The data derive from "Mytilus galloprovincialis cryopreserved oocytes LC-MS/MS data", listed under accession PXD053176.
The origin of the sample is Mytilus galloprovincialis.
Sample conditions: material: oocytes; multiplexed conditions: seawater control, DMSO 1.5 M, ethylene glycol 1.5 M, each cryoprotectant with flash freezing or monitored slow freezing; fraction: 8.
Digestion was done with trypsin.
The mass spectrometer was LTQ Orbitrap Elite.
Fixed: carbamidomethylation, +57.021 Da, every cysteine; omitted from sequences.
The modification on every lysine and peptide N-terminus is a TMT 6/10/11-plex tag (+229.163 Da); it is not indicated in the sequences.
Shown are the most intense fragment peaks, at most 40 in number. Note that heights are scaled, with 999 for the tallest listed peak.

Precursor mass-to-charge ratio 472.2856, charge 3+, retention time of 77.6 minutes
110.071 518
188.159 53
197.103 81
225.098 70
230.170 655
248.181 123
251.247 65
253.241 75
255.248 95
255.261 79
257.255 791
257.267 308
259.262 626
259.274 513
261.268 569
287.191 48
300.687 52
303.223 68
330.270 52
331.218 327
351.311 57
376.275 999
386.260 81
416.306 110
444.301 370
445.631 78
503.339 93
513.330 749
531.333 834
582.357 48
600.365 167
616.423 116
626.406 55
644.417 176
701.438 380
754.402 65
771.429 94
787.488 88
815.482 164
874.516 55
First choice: TISLGNSHK
Certainty: 90%
Molecular formula: C56[13C]8H109N15[15N]2O18 | Monoisotopic mass: 1413.8346 Da | Precursor error: +0.3 ppm | Explained intensity: 63% | Protein: Uncharacterized protein (MGAL_10B015329, A0A8B6FEK6) | Protein positions: 64-72 | Order not fixed by the main ion series: none
Ion assignments:
110.071 518 H immonium
188.159 53 ?
197.103 81 SH-CO internal
225.098 70 SH internal
230.170 655 tag ion
248.181 123 ?
251.247 65 ?
253.241 75 ?
255.248 95 ?
255.261 79 ?
257.255 791 ?
257.267 308 ?
259.262 626 ?
259.274 513 ?
261.268 569 ?
287.191 48 ?
300.687 52 y3++
303.223 68 a1
330.270 52 ?
331.218 327 b1
351.311 57 ?
376.275 999 y1
386.260 81 ?
416.306 110 a2
444.301 370 b2
445.631 78 ?
503.339 93 a3
513.330 749 y2
531.333 834 b3
582.357 48 y3-H2O
600.365 167 y3
616.423 116 a4
626.406 55 b4-H2O
644.417 176 b4
701.438 380 b5
754.402 65 y5-NH3
771.429 94 y5
787.488 88 a6
815.482 164 b6
874.516 55 ?